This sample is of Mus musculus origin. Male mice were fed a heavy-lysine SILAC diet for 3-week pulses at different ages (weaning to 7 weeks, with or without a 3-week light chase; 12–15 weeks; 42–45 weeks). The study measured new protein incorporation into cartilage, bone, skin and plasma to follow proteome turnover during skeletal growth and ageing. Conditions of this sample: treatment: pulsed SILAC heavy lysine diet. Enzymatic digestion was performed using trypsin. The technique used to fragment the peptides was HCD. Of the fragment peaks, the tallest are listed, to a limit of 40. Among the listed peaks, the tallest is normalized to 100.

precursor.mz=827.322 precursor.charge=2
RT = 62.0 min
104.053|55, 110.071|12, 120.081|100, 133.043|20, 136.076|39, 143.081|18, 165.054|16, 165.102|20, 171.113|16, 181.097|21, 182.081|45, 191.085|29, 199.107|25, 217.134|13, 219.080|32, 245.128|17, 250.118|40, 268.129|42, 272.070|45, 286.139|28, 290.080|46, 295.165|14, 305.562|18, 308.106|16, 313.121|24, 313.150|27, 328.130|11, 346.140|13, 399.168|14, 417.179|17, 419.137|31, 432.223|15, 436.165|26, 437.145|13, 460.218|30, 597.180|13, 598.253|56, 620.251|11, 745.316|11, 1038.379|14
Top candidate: EC[Carbamidomethyl]FC[Carbamidomethyl]PTNFPTSMY
Assignment confidence: firm, 99%
Modified residues: carbamidomethylation on C2 and carbamidomethylation on C4
Theoretical neutral mass: 1652.6309 Da
Protein match: Osteomodulin (Omd, O35103)
Precursor neutral mass: 1652.629 Da
Order not shown by the fragments: E1-C2, P5-N7, P9-S11
Matched peaks: 182.081 y1, 313.121 y2, 598.253 y5, 745.316 y6, 290.080 b2, 437.145 b3, 597.180 b4, 272.070 b2-18, 419.137 b3-18, 1038.379 b8-18, 171.113 internal PT-28, 181.097 internal PT-18, 191.085 internal SM-28, 199.107 internal PT, 217.134 internal FP-28, 219.080 internal SM, 245.128 internal FP, 268.129 internal PTS-18, 286.139 internal PTS, 308.106 internal C[Carbamidomethyl]F, 313.150 internal PTN, 417.179 internal PTSM, 460.218 internal PTNF, 104.053 imm(M), 120.081 imm(F), 133.043 imm(C(cam)), 136.076 imm(Y)